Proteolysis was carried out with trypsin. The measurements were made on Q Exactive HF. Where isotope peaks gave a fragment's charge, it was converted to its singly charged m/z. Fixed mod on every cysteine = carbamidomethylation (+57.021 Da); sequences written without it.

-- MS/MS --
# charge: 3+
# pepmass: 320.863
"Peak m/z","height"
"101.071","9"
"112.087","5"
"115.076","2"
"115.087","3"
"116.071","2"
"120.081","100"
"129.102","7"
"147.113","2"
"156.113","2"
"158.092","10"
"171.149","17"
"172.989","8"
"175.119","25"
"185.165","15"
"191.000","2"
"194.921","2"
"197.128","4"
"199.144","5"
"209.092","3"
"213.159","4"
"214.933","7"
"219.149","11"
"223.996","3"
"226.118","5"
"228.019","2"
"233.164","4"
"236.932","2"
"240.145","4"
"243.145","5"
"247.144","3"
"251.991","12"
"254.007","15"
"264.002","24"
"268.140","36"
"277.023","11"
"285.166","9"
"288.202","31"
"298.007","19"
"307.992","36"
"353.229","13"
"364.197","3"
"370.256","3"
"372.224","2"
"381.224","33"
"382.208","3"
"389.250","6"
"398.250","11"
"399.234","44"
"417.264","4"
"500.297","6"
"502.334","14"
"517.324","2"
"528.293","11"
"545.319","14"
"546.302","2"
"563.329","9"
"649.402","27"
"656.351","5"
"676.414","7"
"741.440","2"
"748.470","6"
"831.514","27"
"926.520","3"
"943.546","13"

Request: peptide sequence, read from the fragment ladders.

The precursor at m/z 320.863 with charge 3+ has a neutral mass of 959.567 Da.

y ladder as read from the C-terminus, with water plus a proton (19.018) as the base:
y1 175.119: +156.101 = R
y2 288.202: +113.083 = L/I
y4 563.329: +275.127 = a gap consistent with F + Q, or K + M(+15.99)
y5 676.414: +113.085 = L/I
Remainder from the last y ion to MH+: 284.16 = a gap consistent with Q + R

b series read N-terminus first; origin at a proton (1.007):
b2 285.166: +284.159 = a gap consistent with Q + R
b3 398.250: +113.084 = L/I
b4 545.319: +147.069 = F
Spacing between the final b ion and MH+ minus water: 397.24 = residues not identified by this step

Joining the ladders at b 545.319 and y 288.202: 128.06 = Q

From these steps alone: [284.159 Da]LFQLR. Mass does not tell L from I, so L stands for either.

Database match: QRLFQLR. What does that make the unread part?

- QR: calculated 284.160, observed 284.159
Its calculated mass is 959.566 Da, and the precursor gives 959.567.

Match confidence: near certain, 99%
Fragment annotation: 120.08: imm F; 399.23: y3-NH3; 268.14: b2-NH3; 381.22: b3-NH3; 288.20: y2; 175.12: y1; 545.32: b4; 528.29: b4-NH3; 398.25: b3; 158.09: y1-NH3; 101.07: a1; 563.33: y4; 285.17: b2; 676.41: y5; 656.35: b5-NH3; 112.09: imm R-NH3; 370.26: a3; 546.30: y4-NH3; 517.32: a4